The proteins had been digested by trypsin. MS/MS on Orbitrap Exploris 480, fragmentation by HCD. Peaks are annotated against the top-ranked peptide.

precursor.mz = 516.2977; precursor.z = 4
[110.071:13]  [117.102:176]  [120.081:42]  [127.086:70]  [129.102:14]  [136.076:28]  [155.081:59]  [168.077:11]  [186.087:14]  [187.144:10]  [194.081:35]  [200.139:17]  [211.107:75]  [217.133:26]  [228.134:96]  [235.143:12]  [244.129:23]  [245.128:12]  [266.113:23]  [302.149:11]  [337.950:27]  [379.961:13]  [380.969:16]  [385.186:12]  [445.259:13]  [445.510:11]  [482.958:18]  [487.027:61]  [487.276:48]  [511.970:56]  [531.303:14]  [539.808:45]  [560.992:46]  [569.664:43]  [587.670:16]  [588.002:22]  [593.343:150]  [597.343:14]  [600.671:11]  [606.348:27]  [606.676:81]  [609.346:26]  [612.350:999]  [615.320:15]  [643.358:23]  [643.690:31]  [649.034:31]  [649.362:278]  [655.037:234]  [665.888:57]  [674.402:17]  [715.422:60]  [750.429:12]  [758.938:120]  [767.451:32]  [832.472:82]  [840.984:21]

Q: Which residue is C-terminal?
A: Residue: glutamine (Q).

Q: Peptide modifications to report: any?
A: None.

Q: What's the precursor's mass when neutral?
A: The neutral mass is 2061.162 Da, from (m/z − 1.00728) × 4.

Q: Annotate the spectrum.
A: y2+ +PQ (244.129); y5+ +SQR (615.320); y9++ (539.808); y11++ +IR (674.402); y12+++ +V (482.958); y13++ +S (767.451); y13+++ (511.970); y14++ +F (840.984); y14+++ (560.992); y15+++ +P (593.343); y15++++ (445.259); y16+++ +G (612.350); y17+++ +Q (655.037); b2+ +VQ (228.134); y10-NH3++ (609.346); y11-NH3++ (665.888); y14-NH3++ (832.472); b2-NH3+ (211.107); b13-H2O++ (715.422); b14-H2O++ (758.938); a2+ (200.139); internal-GP-CO (127.086); internal-GP (155.081); internal-QG (186.087); internal-PF-CO (217.133); internal-PF (245.128); internal-GPF (302.149); imm F (120.081); y15++++ 13C (445.510)

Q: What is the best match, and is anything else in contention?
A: VQGPFSVIRPPLRSQRPQ
Confidence: 0.99
Runners-up: none close